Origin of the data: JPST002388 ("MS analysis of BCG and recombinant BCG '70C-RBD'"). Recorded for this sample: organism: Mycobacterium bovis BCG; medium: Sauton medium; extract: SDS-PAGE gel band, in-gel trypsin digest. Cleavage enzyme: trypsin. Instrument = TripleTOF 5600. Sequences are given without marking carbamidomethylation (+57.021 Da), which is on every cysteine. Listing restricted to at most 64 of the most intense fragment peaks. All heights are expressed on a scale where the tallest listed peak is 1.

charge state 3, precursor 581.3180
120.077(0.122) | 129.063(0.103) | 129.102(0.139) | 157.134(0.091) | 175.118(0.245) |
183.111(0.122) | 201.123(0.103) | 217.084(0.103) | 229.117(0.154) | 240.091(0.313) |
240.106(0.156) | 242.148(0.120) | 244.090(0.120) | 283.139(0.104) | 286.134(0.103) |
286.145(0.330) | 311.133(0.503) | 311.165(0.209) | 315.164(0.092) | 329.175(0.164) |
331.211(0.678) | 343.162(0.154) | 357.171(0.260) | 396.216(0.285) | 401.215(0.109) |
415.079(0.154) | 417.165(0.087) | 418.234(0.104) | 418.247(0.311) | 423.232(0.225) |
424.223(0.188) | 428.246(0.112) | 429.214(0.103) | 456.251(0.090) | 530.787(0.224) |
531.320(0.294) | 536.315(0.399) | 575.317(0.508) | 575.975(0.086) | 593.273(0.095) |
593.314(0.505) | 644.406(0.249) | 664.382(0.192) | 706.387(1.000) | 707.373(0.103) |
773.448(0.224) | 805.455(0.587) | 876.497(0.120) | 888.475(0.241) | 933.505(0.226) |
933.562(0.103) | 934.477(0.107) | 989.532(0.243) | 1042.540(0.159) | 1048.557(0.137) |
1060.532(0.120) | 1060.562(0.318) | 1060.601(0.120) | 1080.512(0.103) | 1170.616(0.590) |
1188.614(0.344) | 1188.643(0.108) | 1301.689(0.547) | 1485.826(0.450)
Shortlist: {"QQALLQATDELIKDR": 0.99}
Formula: C74H128N22O26
Share of listed intensity explained: 46%
Cleavages seen: 11 of 14
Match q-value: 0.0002
Neutral mass: 1740.932 Da
Fragment ions: 1170.616 = y10-H2O, 1301.689 = y11, 575.317 = p-H2O³⁺, 311.133 = b3-NH3, 1485.826 = y13, 536.315 = b5-H2O, 1188.614 = y10, 1060.562 = y9, 418.247 = y3, 531.320 = y4, 644.406 = y5, 175.118 = y1, 989.532 = y8, 888.475 = y7, 423.232 = b4-H2O, 530.787 = y9²⁺, 773.448 = y6, 664.382 = b6-H2O, 424.223 = b4-NH3, 1042.540 = y9-H2O, 242.148 = int LQ, 401.215 = y3-NH3, 1080.512 = b10-H2O